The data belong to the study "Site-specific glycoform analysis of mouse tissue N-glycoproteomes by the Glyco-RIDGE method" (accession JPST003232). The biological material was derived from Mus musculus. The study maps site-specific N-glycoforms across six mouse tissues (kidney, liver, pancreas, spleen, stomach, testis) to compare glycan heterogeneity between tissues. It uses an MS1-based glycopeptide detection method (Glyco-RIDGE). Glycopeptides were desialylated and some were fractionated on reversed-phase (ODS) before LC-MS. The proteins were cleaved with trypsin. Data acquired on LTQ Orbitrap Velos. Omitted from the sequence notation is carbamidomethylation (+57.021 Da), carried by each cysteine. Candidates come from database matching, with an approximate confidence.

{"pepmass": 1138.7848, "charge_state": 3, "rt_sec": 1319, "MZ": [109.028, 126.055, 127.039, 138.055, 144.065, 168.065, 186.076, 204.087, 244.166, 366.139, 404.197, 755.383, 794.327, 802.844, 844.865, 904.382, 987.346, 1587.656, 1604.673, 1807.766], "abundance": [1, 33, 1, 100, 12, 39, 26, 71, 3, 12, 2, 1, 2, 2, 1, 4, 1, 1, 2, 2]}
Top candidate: GSCNTESNHTLCPK plus an N-glycan near 1810 Da; its composition is open, probability 90%
Precursor neutral mass: 3413.333 Da
What each peak is:
ion	m/z
HexNAc fragment oxonium	138.055
HexNAc fragment oxonium	144.065
HexNAc-2H2O oxonium	168.065
HexNAc-H2O oxonium	186.076
HexNAc oxonium	204.087
y2	244.166
HexHexNAc oxonium	366.139
y3	404.197
y6	755.383
Y0++	802.844
Y1++	904.382
b9	987.346
Y0	1604.673
Y1	1807.766